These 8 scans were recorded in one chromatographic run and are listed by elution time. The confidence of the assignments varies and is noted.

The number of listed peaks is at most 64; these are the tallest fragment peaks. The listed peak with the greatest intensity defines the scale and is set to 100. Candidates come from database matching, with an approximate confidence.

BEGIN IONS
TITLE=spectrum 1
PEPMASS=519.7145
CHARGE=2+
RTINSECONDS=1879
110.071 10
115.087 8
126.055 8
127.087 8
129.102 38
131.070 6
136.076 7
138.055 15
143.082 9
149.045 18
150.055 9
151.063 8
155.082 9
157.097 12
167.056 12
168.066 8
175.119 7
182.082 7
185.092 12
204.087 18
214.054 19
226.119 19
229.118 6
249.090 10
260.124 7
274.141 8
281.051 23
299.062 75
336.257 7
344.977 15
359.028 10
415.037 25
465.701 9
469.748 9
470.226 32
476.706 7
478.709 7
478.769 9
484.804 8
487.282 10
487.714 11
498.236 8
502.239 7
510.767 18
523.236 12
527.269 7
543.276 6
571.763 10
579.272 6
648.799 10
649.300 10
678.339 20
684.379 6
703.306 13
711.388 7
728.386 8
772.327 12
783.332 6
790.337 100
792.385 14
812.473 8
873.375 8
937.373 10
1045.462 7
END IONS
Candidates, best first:
* TM[Oxidation]SYRDSY: 80%
Measured neutral mass: 1037.414 Da
Fragment annotation: 182.082 (y1 +Y) | 703.306 (y5) | 790.337 (y6 +S) | 937.373 (y7 +M[Oxidation]) | 249.090 (b2 +TM[Oxidation]) | 772.327 (y6-18) | 873.375 (y7-64) | 185.092 (b2-64) | 487.714 (precursor-64^2+) | 136.076 (imm Y)

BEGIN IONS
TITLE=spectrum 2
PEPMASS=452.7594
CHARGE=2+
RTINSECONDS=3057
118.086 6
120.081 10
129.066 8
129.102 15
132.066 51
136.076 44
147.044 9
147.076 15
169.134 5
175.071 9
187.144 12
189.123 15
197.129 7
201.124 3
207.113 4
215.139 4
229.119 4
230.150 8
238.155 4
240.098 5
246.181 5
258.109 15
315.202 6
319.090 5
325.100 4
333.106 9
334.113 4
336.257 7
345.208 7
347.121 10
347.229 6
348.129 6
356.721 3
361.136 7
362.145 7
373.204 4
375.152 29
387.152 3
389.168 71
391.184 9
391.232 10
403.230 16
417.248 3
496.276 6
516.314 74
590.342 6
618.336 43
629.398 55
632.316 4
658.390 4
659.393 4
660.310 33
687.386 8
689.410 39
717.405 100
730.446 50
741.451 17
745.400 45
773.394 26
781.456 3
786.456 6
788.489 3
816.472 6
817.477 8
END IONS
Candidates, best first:
* SSTLLREV: 99%
Modified residues: none; Elemental formula: C38H69N11O14; Theoretical neutral mass: 903.5025 Da; Protein: Mitochondrial ornithine transporter 1 (SLC25A15, Q9Y619); Measured neutral mass: 903.504 Da; Order not fixed by the main ion series: none
Fragment annotation: 118.086 (y1 +V) | 403.230 (y3 +RE) | 516.314 (y4 +L) | 629.398 (y5 +L) | 315.202 (y5^2+) | 730.446 (y6 +T) | 817.477 (y7 +S) | 175.071 (b2 +SS) | 658.390 (b6) | 229.119 (y2-18) | 356.721 (y6-18^2+) | 258.109 (b3-18) | 147.076 (a2)

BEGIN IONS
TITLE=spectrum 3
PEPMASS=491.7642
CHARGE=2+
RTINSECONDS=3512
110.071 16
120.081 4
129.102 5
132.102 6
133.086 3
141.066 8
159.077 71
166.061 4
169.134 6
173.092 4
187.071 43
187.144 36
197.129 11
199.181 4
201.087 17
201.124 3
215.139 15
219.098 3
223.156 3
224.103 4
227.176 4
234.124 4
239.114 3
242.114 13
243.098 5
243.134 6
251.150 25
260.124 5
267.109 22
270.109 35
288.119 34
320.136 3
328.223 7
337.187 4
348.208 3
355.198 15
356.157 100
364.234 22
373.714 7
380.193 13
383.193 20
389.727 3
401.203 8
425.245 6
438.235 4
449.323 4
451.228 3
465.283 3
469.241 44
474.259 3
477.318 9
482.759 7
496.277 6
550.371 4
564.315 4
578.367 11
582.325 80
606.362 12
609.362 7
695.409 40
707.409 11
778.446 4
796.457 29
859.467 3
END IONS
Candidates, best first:
* DATLLIHEA: 98%
Modified residues: none; Elemental formula: C43H71N11O15; Theoretical neutral mass: 981.5131 Da; Protein: Zinc phosphodiesterase ELAC protein 2 (ELAC2, Q9BQ52); Measured neutral mass: 981.514 Da; Order not fixed by the main ion series: D1-A2, E8-A9
Fragment annotation: 219.098 (y2 +EA) | 356.157 (y3 +H) | 469.241 (y4 +I) | 582.325 (y5 +L) | 695.409 (y6 +L) | 348.208 (y6^2+) | 796.457 (y7 +T) | 187.071 (b2 +DA) | 288.119 (b3 +T) | 401.203 (b4 +L) | 201.087 (y2-18) | 451.228 (y4-18) | 564.315 (y5-18) | 778.446 (y7-18) | 389.727 (y7-18^2+) | 425.245 (y8-18^2+) | 270.109 (b3-18) | 383.193 (b4-18) | 496.277 (b5-18) | 609.362 (b6-18) | 373.714 (b7-18^2+) | 438.235 (b8-18^2+) | 159.077 (a2) | 260.124 (a3) | 482.759 (precursor-18^2+) | 173.092 (int(AT)) | 187.144 (int(TL-28)) | 197.129 (int(TL-18)) | 199.181 (int(LL-28)) | 215.139 (int(TL)) | 223.156 (int(IH-28)) | 227.176 (int(LL)) | 239.114 (int(HE-28)) | 251.150 (int(IH)) | 267.109 (int(HE)) | 328.223 (int(TLL)) | 364.234 (int(LIH)) | 380.193 (int(IHE)) | 477.318 (int(LLIH)) | 110.071 (imm H)

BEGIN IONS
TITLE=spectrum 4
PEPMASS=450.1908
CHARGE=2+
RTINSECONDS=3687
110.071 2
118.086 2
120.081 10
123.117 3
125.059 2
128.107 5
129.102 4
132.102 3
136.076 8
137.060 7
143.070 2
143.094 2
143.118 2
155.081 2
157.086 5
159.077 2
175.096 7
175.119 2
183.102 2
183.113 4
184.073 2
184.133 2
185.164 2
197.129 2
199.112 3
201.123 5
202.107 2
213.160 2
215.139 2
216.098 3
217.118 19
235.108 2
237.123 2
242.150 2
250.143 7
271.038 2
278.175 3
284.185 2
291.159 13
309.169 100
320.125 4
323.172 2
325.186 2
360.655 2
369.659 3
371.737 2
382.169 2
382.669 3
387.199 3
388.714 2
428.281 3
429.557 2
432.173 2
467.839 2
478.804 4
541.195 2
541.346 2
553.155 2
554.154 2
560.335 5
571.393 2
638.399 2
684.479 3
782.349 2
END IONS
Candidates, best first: no peptide assigned
Measured neutral mass: 898.367 Da

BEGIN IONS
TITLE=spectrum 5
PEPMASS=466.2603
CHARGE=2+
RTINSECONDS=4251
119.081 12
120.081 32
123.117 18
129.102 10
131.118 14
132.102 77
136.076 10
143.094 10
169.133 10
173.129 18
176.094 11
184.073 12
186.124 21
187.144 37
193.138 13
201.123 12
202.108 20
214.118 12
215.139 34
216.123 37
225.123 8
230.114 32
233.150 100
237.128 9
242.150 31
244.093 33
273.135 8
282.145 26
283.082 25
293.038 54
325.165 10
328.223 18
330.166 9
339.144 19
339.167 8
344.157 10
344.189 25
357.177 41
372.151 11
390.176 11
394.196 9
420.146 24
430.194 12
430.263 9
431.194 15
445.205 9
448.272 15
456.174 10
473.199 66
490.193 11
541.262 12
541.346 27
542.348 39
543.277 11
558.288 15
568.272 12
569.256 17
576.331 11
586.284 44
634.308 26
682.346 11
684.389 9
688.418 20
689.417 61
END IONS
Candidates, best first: unknown
Measured neutral mass: 930.506 Da

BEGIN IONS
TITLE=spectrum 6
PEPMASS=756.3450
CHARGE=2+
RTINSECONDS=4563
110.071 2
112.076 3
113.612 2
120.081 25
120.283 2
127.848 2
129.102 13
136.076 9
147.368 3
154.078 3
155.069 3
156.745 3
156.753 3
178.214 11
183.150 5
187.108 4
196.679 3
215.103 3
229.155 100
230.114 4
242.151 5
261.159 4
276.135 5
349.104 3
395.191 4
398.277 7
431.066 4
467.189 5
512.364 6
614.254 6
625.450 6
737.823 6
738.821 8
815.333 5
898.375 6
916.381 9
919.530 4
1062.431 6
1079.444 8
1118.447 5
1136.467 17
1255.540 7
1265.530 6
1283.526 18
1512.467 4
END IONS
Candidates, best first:
* EAHEFSNTYGFPI: 99%
Modified residues: none; Elemental formula: C70H94N16O22; Theoretical neutral mass: 1510.6729 Da; Protein: Pyruvate carboxylase, mitochondrial (PC, P11498); Measured neutral mass: 1510.675 Da; Order not fixed by the main ion series: E1-E4, S6-N7, P12-I13
Fragment annotation: 229.155 (y2 +PI) | 467.189 (b4) | 614.254 (b5 +F) | 815.333 (b7 +SN) | 916.381 (b8 +T) | 1079.444 (b9 +Y) | 1136.467 (b10 +G) | 1283.526 (b11 +F) | 898.375 (b8-18) | 1118.447 (b10-18) | 1265.530 (b11-18) | 1255.540 (a11) | 110.071 (imm H) | 120.081 (imm F) | 136.076 (imm Y)

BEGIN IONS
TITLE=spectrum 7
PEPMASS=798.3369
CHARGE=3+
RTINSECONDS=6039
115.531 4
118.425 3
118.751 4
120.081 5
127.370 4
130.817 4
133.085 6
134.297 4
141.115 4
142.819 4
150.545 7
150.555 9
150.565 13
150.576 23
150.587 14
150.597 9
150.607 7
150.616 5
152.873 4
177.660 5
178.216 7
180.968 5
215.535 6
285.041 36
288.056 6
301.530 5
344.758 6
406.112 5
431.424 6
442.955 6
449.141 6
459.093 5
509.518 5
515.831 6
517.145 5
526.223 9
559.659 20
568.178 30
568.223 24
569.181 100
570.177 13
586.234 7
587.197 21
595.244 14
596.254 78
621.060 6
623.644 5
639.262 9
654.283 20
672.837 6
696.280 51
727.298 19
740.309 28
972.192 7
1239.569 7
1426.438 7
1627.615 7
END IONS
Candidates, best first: unknown
Measured neutral mass: 2391.989 Da

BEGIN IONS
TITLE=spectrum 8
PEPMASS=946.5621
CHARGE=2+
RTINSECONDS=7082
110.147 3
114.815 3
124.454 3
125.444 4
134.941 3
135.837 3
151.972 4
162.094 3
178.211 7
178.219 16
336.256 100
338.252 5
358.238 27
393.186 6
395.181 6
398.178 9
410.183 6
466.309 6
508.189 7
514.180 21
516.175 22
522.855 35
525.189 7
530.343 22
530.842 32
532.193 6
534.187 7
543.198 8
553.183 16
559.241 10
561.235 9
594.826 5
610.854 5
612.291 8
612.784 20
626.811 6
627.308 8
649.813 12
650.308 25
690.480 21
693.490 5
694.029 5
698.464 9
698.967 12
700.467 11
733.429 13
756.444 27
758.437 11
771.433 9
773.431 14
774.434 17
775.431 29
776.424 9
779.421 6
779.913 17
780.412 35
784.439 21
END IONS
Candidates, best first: no confident match
Measured neutral mass: 1891.110 Da

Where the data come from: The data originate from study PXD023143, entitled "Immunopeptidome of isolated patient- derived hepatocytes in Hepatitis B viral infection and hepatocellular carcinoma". The analysed material came from Homo sapiens. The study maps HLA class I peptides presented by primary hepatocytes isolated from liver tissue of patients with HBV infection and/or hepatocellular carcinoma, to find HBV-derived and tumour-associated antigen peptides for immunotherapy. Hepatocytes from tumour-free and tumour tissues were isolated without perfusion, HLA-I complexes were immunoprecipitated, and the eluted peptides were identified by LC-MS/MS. Sample details: extract: HLA-I bound peptides (immunoprecipitation). The peptides were not produced by a protease digestion step. Spectra from Orbitrap Fusion Lumos, fragmentation method HCD.